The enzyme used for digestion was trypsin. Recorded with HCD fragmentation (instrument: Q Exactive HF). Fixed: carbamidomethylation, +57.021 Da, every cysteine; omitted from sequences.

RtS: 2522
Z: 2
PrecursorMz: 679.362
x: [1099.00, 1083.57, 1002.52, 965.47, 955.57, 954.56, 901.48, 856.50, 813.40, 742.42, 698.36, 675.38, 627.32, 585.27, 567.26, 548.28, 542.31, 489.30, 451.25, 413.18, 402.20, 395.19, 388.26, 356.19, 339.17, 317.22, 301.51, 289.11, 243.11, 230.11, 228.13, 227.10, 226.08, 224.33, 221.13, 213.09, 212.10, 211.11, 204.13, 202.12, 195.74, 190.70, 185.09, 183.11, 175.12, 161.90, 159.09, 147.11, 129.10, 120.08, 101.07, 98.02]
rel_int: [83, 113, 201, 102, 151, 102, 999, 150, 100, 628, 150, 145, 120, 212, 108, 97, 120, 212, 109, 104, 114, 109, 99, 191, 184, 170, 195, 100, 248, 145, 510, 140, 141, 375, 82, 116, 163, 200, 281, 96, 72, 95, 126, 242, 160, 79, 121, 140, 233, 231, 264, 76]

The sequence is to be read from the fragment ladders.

For the precursor at m/z 679.362 in charge state 2+, the neutral mass is 1356.709 Da.

Take water plus a proton (19.018) as the start and read the y series from the C-terminus:
y1 147.11: +128.09 = K
y2 204.13: +57.02 = G
y3 317.22: +113.09 = L/I
y4 388.26: +71.04 = A
y5 489.30: +101.04 = T
y6 675.38: +186.08 = W
y8 901.48: +226.10 = a gap (could be E + P, in either order)
y9 1002.52: +101.04 = T
Gap from the last y ion to MH+: 355.20 = residues not identified by this step

b ladder, read from the N-terminal end, beginning with a proton (1.007):
b2 228.13: +227.12 = a gap (could be A + R, or L/I + N, or Q + V, in either order)
b3 356.19: +128.06 = Q

Result: {227.12}QT{226.10}WTALGK, incomplete where a mass is shown. Mass does not tell L from I, so L stands for either.

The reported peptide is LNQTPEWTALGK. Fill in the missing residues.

LN accounts for the 227.12 gap (calc. 227.127).
PE accounts for the 226.10 gap (calc. 226.095).
The whole peptide comes to 1356.704 Da, against 1356.709 measured.

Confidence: high, 99%
Fragment assignments:
101.07 imm. Q
129.10 y1-H2O
147.11 y1
159.09 imm. W
204.13 y2
211.11 b2-NH3
228.13 b2
317.22 y3
339.17 b3-NH3
356.19 b3
388.26 y4
413.18 int(PEW)
489.30 y5
585.27 int(PEWTA)
675.38 y6
698.36 int(PEWTAL)
901.48 y8
1002.52 y9